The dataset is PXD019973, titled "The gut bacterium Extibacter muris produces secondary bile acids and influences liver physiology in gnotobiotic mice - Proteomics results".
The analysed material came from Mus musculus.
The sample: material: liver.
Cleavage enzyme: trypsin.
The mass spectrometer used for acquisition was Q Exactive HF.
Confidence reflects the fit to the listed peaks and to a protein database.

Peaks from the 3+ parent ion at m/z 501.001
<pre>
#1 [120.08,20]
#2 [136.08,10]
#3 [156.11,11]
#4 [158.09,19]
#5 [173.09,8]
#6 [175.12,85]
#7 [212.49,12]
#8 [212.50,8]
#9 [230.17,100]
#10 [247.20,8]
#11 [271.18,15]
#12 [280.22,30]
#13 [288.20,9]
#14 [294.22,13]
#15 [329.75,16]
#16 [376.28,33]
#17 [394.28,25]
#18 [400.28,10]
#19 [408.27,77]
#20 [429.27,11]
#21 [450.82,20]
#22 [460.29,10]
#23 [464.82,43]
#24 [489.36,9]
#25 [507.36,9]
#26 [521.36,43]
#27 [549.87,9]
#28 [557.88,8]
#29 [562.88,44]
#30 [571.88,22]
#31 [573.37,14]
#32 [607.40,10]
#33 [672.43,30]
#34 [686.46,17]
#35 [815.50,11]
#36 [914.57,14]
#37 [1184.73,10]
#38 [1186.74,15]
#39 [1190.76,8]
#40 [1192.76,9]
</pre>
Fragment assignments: y1 = 175.12 | y2 = 288.20 | y4 = 460.29 | y5 = 573.37 | y6 = 686.46 | y7 = 815.50 | y8 = 914.57 | b1 2+ = 294.22 | b3 2+ = 408.27 | b4 2+ = 464.82 | b5 2+ = 521.36 | b6 2+ = 571.88 | b7 2+ = 607.40 | y1-NH3 = 158.09 | y2-NH3 = 271.18 | b6-H2O 2+ = 562.88 | internal-TA = 173.09 | intact tag = 230.17
Peptide matches: {"(+229.16)-K(+229.16)VEILTALR": "99%"}
Mods: a TMT 6/10/11-plex tag on the N-terminus and a TMT 6/10/11-plex tag on K1 | Monoisotopic mass: 1499.9805 Da | Explained intensity: 63% | Cleavages seen: 8 of 8 | Organism: Mus musculus | Measured neutral mass: 1499.981 Da | Stretches of unproven order: none